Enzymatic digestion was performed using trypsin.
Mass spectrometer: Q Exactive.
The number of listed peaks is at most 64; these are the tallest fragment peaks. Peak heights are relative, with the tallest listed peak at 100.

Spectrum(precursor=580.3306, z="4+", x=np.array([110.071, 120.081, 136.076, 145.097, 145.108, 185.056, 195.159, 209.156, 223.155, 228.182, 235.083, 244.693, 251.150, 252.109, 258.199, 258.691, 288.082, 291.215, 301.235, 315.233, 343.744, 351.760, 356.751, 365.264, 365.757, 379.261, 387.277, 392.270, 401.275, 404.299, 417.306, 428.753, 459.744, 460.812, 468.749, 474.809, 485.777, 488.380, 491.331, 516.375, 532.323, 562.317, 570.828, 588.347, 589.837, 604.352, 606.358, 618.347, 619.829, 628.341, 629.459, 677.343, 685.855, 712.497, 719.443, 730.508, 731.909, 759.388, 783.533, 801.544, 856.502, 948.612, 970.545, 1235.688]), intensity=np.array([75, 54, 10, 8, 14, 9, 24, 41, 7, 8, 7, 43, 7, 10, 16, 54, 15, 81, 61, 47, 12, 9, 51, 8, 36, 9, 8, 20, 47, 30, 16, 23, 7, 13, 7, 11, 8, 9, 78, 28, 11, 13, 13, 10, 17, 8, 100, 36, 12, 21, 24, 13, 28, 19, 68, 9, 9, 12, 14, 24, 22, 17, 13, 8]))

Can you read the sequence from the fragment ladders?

Precursor (4+) at m/z 580.3306: neutral mass 2317.293 Da.

y series, read from the C-terminus, beginning at water plus a proton (19.018):
y1 291.215: +272.197 = K(+144.10)
y2 404.299: +113.084 = L/I
y3 491.331: +87.032 = S
y4 606.358: +115.027 = D
y5 719.443: +113.085 = L/I
y6 856.502: +137.059 = H
y7 970.545: +114.043 = N
Final y -> MH+: 1347.76 = a gap, not read here

From the N-terminus, the b series, with one proton (1.007) as its origin:
b1 417.306: +416.299 = K(+144.10) with the terminal +144.10
b2 516.375: +99.069 = V
b3 629.459: +113.084 = L/I
b4 730.508: +101.049 = T
b5 801.544: +71.036 = A
b6 948.612: +147.068 = F
b ion 1235.688: +287.076 = a gap, not read here

Joining the ladders at b 1235.688 and y 970.545: 113.07 = L/I

Reading, N- to C-terminus: (+144.10)-K(+144.10)VLTAF<gap 287.076>LNHLDSLK(+144.10) (unresolved stretches are given as masses). L stands for leucine or isoleucine, which have the same mass.

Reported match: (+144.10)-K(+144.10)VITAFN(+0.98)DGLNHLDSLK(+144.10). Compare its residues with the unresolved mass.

N(+0.98)DG weighs 287.075, for the gap of 287.076.
Peptide mass: 2317.301 Da (calculated).

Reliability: 99%
Peak identities: y4 606.358; y1 291.215; y3 491.331; imm. H 110.071; y5 719.443; imm. F 120.081; b2^2+ 258.691; b4-18^2+ 356.751; b5^2+ 401.275; b3^2+ 315.233; b1^2+ 209.156; b9^2+ 618.347; b4^2+ 365.757; y2 404.299; b2 516.375; y11^2+ 685.855; b3 629.459; b5 801.544; y6^2+ 428.753; y6 856.502; y10^2+ 628.341; b5-18^2+ 392.270; b4-18 712.497; b8^2+ 589.837; b6 948.612; b1 417.306; int N(+0.98)DG 288.082; b5-18 783.533; tag ion 145.108; y9^2+ 570.828; y9-17^2+ 562.317; y11-17^2+ 677.343; y7 970.545; y10-17^2+ 619.829; y12^2+ 759.388; b6^2+ 474.809; b7^2+ 532.323; int NH 252.109; y4-18 588.347; b4 730.508; a2 488.380; b11^2+ 731.909; y7^2+ 485.777; b9 1235.688; int HL 251.150; int HL-28 223.155